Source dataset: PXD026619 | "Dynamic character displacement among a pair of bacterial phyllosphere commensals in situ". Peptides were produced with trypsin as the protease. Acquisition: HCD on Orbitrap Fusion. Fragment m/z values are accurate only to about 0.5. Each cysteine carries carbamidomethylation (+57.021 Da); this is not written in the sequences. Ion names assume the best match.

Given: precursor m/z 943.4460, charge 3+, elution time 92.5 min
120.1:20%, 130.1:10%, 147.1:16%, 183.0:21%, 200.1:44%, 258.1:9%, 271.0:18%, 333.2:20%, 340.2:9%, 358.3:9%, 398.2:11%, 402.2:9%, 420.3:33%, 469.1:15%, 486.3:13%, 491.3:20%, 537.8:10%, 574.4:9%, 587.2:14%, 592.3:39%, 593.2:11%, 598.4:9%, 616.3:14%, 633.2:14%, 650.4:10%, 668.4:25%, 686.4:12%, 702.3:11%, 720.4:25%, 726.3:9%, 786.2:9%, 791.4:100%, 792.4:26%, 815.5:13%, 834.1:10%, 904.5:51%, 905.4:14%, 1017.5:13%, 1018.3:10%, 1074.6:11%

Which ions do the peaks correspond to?
147.1 [y1 +K], 333.2 [y3 +GE], 420.3 [y4 +S], 491.3 [y5 +A], 592.3 [y6 +T], 720.4 [y7 +Q], 791.4 [y8 +A], 904.5 [y9 +I], 1017.5 [y10 +L], 200.1 [b2 +AQ], 271.0 [b3 +A], 358.3 [b4 +S], 486.3 [b6 +GA], 587.2 [b7 +T], 686.4 [b8 +V], 815.5 [b9 +E], 1074.6 [b11 +QM], 537.8 [b11²⁺], 130.1 [y1-NH3], 258.1 [y2-H2O], 402.2 [y4-H2O], 702.3 [y7-H2O], 183.0 [b2-NH3], 340.2 [b4-H2O], 398.2 [b5-NH3], 469.1 [b6-NH3], 668.4 [b8-H2O], 120.1 [immonium F], 593.2 [y6 iso1], 792.4 [y8 iso1], 905.4 [y9 iso1], 1018.3 [y10 iso1]

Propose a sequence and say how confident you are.
AQASGATVEQMAFTSGCNLIAQTASGEK (high)

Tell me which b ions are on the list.
b2, b3, b4, b6, b7, b8, b9 and b11.

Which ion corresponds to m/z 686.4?
m/z 686.4 is identified as b8, representing the first 8 residues (AQASGATV), charge 1+.

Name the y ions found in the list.
y1, y3, y4, y5, y6, y7, y8, y9 and y10.